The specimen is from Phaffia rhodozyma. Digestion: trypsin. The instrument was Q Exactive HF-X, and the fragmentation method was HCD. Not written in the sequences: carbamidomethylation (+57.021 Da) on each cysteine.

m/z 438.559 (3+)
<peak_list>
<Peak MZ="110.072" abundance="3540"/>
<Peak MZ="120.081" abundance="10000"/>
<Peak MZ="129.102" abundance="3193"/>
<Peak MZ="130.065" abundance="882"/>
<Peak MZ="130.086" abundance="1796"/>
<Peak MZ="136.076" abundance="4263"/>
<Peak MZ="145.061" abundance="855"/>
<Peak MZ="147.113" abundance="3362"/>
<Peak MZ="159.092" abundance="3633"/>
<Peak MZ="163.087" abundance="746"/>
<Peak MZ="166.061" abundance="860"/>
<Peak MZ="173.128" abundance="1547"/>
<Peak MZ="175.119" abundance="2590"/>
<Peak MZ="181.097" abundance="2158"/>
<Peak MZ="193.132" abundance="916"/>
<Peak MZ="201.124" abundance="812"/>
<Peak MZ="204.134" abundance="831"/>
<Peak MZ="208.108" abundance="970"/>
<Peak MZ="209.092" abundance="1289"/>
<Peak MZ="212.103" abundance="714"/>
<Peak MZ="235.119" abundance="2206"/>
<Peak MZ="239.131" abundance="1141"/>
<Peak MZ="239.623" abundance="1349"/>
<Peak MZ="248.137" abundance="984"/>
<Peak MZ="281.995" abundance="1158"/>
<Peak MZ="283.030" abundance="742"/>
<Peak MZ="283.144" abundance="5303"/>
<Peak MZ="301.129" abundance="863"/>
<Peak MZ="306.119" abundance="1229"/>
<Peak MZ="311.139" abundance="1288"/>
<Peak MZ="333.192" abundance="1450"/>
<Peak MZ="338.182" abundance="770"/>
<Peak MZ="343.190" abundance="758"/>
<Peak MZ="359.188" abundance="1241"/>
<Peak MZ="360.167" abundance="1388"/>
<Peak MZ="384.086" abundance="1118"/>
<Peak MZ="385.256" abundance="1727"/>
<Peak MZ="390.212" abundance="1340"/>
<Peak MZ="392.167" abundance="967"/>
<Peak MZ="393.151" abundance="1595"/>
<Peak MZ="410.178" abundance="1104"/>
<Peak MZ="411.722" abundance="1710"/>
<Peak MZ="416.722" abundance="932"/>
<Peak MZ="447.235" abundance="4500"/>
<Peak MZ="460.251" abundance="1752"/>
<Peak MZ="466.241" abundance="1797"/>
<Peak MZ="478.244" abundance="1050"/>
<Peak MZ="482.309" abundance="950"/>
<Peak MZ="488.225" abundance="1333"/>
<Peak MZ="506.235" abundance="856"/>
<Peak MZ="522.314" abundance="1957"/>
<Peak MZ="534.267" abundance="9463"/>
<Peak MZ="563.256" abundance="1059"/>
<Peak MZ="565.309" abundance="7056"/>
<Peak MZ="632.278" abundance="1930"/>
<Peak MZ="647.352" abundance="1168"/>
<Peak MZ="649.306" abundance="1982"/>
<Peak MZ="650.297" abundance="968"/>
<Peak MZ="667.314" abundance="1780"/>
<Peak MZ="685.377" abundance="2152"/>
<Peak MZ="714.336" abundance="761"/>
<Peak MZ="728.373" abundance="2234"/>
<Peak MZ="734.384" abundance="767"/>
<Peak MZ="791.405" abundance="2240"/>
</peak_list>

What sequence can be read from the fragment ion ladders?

The 3+ precursor ion, m/z 438.559, has neutral mass 1312.655 Da.

y ions read from the C-terminal end; the starting point is water plus a proton (19.018):
y1 147.113: +128.095 = K
y2 333.192: +186.079 = W
y3 390.212: +57.020 = G
y4 447.235: +57.023 = G
y5 534.267: +87.032 = S
y6 647.352: +113.085 = L/I
y7 734.384: +87.032 = S
y8 791.405: +57.021 = G
Intact peptide (MH+) less the final y ion: 522.26 = residues not identified by this step

With a proton (1.007) as the starting point, the b ladder from the N-terminus reads:
b(n) 410.178: +409.171 = residues not identified by this step
b(n) 667.314: +257.136 = maybe A + W, or E + K, or R + T; order not shown

Between the cleavages of b 410.178 and y 791.405, by the precursor mass: 113.09 = L/I

From these steps alone: {409.171}LGSLSGGWK. L is written for L/I.

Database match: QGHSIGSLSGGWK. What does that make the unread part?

409.171 = QGHS (calculated 409.171)
The peptide's calculated mass is 1312.652 Da.

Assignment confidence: 0.99
Labelled peaks:
110.072: H immonium
129.102: y1-H2O
130.086: y1-NH3
147.113: y1
159.092: W immonium
301.129: GGW internal
306.119: b3-NH3
333.192: y2
338.182: HSI internal
390.212: y3
392.167: b4-H2O
393.151: b4-NH3
410.178: b4
447.235: y4
506.235: b5-NH3
534.267: y5
563.256: b6-NH3
647.352: y6
649.306: b7-H2O
667.314: b7
734.384: y7
791.405: y8